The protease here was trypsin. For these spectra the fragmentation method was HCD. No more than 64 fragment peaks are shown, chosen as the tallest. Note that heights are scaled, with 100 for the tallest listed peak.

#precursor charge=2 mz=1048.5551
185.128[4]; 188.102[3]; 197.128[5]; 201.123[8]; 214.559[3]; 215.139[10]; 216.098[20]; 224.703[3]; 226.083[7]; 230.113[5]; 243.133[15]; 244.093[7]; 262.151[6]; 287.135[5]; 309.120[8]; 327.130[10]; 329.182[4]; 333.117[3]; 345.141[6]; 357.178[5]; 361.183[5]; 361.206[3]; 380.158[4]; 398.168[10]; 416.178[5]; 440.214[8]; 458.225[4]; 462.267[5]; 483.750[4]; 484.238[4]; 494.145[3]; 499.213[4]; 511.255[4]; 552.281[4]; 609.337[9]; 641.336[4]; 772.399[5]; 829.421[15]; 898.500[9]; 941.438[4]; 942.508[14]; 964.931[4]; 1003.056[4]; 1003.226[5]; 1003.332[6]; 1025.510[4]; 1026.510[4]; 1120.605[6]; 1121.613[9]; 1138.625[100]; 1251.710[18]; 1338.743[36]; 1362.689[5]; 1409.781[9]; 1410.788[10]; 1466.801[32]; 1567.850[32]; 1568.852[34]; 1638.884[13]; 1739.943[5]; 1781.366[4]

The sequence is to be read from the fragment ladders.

At charge 2+, a precursor m/z of 1048.5551 gives a neutral mass of 2095.096 Da.

y ladder, starting at 19.018 for water plus a proton, read from the C-terminus:
y2 262.151: +243.133 = possibly D + K, or R + S
y4 462.267: +200.116 = possibly L/I + S, or T + V
y5 609.337: +147.070 = F
y6 772.399: +163.062 = Y
y7 829.421: +57.022 = G
y8 942.508: +113.087 = L/I
y10 1138.625: +196.117 = possibly P + V
y11 1251.710: +113.085 = L/I
y12 1338.743: +87.033 = S
y13 1409.781: +71.038 = A
y14 1466.801: +57.020 = G
y15 1567.850: +101.049 = T
y16 1638.884: +71.034 = A
y17 1739.943: +101.059 = T
From the last y ion up to MH+: 356.16 = residues not identified by this step

b fragments, read from the N-terminus, starting with one proton (1.007):
b2 243.133: +242.126 = possibly E + L/I, or K + N
b3 357.178: +114.045 = N
b4 458.225: +101.047 = T

Partial sequence: [242.126 Da]NTATGASL[196.117 Da]LGYF[200.116 Da][243.133 Da]. Leu and Ile weigh the same, so both are written L.

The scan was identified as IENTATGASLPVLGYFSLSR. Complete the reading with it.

The gap of 242.126 is IE, calculated 242.127.
The gap of 196.117 is PV, calculated 196.121.
The gap of 200.116 is SL, calculated 200.116.
The gap of 243.133 is SR, calculated 243.133.
Calculated mass 2095.095 Da; observed 2095.096 Da.

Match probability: 99%
Fragment assignments:
188.102  int. NT-28
197.128  int. PV
201.123  int. SL
215.139  a2
216.098  int. NT
226.083  int. EN-18
230.113  int. ATG
243.133  b2
244.093  int. EN
262.151  y2
287.135  int. NTA
327.130  int. ENT-18
329.182  a3
345.141  int. ENT
357.178  b3
416.178  int. ENTA
440.214  b4-18
458.225  b4
462.267  y4
511.255  b5-18
609.337  y5
772.399  y6
829.421  y7
942.508  y8
1138.625  y10
1251.710  y11
1338.743  y12
1409.781  y13
1410.788  y13 13C
1466.801  y14
1567.850  y15
1568.852  y15 13C
1638.884  y16
1739.943  y17